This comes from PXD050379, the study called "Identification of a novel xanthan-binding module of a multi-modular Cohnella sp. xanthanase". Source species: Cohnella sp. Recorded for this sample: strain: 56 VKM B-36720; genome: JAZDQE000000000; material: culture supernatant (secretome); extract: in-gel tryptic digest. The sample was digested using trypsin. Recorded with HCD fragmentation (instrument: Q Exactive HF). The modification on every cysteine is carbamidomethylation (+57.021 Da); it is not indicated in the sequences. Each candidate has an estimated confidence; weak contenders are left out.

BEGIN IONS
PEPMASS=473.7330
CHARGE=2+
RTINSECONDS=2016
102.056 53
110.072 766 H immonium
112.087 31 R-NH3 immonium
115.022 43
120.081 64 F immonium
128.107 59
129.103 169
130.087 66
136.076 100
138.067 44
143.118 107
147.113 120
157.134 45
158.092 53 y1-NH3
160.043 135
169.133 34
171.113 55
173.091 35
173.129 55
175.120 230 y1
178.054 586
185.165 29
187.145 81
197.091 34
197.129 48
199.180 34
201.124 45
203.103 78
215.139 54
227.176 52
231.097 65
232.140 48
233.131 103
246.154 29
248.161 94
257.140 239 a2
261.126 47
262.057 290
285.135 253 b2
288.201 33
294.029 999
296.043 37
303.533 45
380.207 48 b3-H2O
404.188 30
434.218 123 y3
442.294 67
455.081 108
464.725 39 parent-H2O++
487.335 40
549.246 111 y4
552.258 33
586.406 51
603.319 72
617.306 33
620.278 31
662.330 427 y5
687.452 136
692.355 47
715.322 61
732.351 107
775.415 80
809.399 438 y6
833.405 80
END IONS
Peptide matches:
  HFLDCVR | almost certain
Monoisotopic mass: 945.4491 Da | Intensity explained: 36% | Bond coverage: 5 of 6 | Protein: Putative dehydrogenase (DFP98_12629, A0A3D9INJ7) | Protein positions: 314-320 | Observed mass: 945.451 Da | Stretches of unproven order: C5-V6